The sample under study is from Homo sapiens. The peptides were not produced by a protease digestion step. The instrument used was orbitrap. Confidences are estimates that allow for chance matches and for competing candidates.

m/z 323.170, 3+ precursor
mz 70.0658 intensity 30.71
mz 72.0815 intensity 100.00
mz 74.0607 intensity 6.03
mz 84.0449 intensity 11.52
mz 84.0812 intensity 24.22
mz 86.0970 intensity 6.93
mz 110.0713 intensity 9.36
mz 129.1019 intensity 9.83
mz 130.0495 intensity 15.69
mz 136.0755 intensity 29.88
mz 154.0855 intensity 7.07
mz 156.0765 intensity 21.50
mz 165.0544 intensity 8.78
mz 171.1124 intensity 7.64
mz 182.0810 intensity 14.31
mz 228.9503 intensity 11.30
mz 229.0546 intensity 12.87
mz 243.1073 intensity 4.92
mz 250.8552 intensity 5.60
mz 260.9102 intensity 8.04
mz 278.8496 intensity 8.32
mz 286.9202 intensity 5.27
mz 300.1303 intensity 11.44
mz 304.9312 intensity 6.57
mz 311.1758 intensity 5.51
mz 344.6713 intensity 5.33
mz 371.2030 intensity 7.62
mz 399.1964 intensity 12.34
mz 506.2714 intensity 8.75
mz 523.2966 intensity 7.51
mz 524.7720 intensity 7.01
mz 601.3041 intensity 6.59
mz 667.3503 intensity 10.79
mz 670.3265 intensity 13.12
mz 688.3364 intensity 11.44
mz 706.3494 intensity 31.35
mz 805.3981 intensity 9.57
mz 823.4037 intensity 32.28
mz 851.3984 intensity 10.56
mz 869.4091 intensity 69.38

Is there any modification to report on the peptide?
The answer is no.

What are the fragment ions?
156.0765 [y1 +H], 243.1073 [y2 +S], 300.1303 [y3 +G], 399.1964 [y4 +V], 371.2030 [b3 +KQN], 70.0658 [imm. P], 72.0815 [imm. V], 74.0607 [imm. T], 84.0449 [imm. Q-NH3], 84.0812 [imm. K-NH3], 110.0713 [imm. H]

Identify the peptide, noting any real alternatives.
KQNPTVGSH (confident, 99%)

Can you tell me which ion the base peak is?
The signal at m/z 72.0815 corresponds to imm. V, namely the immonium ion of valine.

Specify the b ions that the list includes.
b3.

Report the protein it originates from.
Inositol hexakisphosphate and diphosphoinositol-pentakisphosphate kinase 2 (PPIP5K2, O43314), residues 1051 to 1059.